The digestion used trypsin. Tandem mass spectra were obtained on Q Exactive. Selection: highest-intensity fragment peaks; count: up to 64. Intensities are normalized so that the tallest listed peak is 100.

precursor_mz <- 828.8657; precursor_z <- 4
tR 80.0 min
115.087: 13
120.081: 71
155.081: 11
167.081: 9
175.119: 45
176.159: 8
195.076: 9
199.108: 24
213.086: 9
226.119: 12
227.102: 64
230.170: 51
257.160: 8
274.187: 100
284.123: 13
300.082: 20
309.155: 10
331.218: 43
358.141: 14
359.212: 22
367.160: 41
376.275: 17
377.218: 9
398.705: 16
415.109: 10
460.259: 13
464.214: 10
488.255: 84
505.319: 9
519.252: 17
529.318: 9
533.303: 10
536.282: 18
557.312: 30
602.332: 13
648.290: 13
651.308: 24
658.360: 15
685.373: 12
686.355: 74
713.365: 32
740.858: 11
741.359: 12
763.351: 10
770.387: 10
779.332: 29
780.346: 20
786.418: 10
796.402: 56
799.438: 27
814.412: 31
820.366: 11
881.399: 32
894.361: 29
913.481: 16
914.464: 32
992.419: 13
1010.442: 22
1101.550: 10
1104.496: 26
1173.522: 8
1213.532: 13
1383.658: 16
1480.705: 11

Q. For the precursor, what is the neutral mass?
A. Computed: 3311.434 Da. Method: (m/z − 1.00728) × 4.

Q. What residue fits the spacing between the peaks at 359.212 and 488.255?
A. Observed difference: 129.043. Matching residue: glutamate (E). Residue mass: 129.043.

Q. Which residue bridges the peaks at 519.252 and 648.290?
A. The peaks are 129.038 apart, matching glutamate (E) with residue mass 129.043.

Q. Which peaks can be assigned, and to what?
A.
175.119 y1
519.252 y4
648.290 y5
779.332 y6
894.361 y7
1104.496 y9
359.212 b1
488.255 b2
713.365 b4
814.412 b5
913.481 b6
1173.522 y10-H3PO4
1383.658 y12-H3PO4
1480.705 y13-H3PO4
740.858 y13-H3PO4++
796.402 b5-H2O
331.218 a1
460.259 a2
557.312 a3
685.373 a4
786.418 a5
284.123 int PGE
358.141 int PEM
230.170 tag ion
741.359 y13-H3PO4++ M+1

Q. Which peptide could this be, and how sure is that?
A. [TMT6plex]-EEPQTVPEMPGET[Phospho]PPLS[Phospho]PIDMESQER (very strong)